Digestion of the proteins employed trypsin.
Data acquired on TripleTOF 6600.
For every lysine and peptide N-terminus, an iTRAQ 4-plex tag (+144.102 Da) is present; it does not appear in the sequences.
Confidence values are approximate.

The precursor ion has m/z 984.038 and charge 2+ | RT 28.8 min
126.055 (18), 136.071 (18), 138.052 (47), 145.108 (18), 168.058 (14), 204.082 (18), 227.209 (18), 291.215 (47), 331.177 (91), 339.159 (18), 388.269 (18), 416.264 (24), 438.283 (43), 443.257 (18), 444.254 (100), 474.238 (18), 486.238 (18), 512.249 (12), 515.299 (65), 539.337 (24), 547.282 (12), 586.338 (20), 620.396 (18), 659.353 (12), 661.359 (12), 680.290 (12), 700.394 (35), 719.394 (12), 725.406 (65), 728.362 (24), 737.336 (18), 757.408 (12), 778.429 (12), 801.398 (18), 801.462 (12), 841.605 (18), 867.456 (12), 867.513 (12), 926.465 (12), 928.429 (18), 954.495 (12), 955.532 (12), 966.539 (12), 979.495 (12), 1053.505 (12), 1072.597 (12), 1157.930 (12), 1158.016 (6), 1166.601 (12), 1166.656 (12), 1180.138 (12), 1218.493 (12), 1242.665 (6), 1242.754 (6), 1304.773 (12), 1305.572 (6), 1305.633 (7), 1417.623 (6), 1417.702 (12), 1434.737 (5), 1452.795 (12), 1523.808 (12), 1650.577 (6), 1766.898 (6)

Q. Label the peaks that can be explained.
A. {"y1 +K": 291.215, "y2 +F": 438.283, "y3 +T": 539.337, "y5 +GE": 725.406, "y7 +AA": 867.456, "y8 +S": 954.495, "y10 +LV": 1166.656, "y13 +ANT": 1452.795, "y14 +A": 1523.808, "b2 +AD": 331.177, "b3 +L": 444.254, "b4 +A": 515.299, "b5 +A": 586.338, "b6 +N": 700.394, "b7 +T": 801.398, "b12": 1242.665, "y6-H2O": 778.429, "y13-H2O": 1434.737, "a3": 416.264, "whole tag": 145.108}

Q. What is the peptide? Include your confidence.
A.
1. ADLAANTLVSAAGETFK: 0.99